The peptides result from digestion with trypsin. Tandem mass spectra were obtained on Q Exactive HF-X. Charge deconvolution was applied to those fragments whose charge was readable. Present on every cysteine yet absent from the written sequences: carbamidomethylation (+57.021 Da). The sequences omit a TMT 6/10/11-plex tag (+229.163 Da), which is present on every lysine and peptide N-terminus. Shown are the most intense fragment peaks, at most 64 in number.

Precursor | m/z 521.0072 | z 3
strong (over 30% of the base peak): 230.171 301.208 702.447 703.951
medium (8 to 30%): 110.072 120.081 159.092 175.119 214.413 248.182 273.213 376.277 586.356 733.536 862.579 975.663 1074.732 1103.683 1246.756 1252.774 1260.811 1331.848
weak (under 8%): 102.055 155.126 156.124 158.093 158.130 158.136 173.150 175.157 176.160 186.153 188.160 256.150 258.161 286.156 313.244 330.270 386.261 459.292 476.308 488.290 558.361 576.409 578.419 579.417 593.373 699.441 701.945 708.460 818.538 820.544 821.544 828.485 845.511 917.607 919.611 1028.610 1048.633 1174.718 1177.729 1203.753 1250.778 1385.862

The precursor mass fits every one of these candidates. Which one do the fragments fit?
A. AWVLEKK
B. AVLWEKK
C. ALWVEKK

AWVLEKK, labeled A. For the b and y ions, the match counts are 11 for A, 8 for B and 8 for C.

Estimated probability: 0.99
Assigned peaks:
- whole tag, 230.171
- b1, 301.208
- y1, 376.277
- imm. W, 159.092
- a1, 273.213
- b3, 586.356
- y4, 975.663
- y6, 1260.811
- y5, 1074.732
- y2, 733.536
- y3, 862.579
- b5, 828.485
- b4, 699.441
- a2, 459.292
- imm. E, 102.055
- b6^2, 593.373
- a3, 558.361